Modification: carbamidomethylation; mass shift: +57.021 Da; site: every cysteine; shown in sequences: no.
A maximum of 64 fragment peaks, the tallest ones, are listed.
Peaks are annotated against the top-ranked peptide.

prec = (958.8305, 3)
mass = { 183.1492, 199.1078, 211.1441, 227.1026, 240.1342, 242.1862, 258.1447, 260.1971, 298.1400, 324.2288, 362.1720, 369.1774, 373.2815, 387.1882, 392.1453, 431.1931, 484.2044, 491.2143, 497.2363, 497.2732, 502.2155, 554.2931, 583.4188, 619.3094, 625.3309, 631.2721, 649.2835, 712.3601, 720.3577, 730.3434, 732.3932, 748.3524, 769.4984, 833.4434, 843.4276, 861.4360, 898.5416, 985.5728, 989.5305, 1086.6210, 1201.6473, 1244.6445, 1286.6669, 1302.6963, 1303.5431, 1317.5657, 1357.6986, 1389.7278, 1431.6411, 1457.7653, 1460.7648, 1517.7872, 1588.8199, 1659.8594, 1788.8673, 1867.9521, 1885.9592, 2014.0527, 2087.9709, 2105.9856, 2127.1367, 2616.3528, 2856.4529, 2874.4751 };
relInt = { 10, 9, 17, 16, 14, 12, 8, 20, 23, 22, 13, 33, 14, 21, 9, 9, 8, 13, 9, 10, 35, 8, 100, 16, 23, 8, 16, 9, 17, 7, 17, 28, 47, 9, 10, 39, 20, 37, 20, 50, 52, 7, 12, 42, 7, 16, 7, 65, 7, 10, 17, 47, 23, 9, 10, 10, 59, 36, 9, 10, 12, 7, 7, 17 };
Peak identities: 183.15 internal-PL-CO, 199.11 internal-PE-CO, 211.14 internal-PL, 227.10 internal-PE, 240.13 b2-H2O, 242.19 y2-H2O, 258.14 b2, 260.20 y2, 298.14 internal-PEA, 324.23 internal-PLL, 362.17 internal-DFV, 369.18 b3-H2O, 373.28 y3, 387.19 b3, 392.15 internal-EDF, 484.20 b4-H2O, 491.21 internal-EDFV, 497.24 internal-PEAAGA, 502.22 b4, 583.42 y5, 631.27 b5-H2O, 649.28 b5, 720.36 a6, 730.34 b6-H2O, 748.35 b6, 769.50 y6, 833.44 a7, 843.43 b7-H2O, 861.44 b7, 898.54 y7, 985.57 y8, 989.53 b8, 1086.62 y9, 1201.65 y10, 1244.64 y23++, 1286.67 b11, 1302.70 y11, 1357.70 b12, 1389.73 y12, 1460.76 y13, 1517.79 y14, 1588.82 y15, 1659.86 y16, 1788.87 b17, 1867.95 y18-H2O, 1885.96 y18, 2014.05 y19, 2087.97 b20-H2O, 2105.99 b20, 2127.14 y20, 2874.48 prec
Best candidate: (ac)-SKEDFVIKPEAAGASTDTSEWPLLLK
Estimated probability: 98%
Elemental formula: C130H204N30O43; Calculated monoisotopic mass: 2873.4699 Da; Precursor mass error: -0.1 ppm; Matched intensity: 89%; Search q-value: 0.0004; Source protein: H/ACA ribonucleoprotein complex subunit CBF5 (CBF5, P33322); Protein positions: 2-27; Observed mass: 2873.470 Da

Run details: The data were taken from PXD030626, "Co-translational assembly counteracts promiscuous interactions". Sampled organism(s): Saccharomyces cerevisiae. Sample details: material: affinity pull-down eluate. Digestion of the proteins employed trypsin. Data were collected on Orbitrap Fusion Lumos. Peaks come from MaxQuant's processed lists, in which most multiply charged fragments are given as 1+.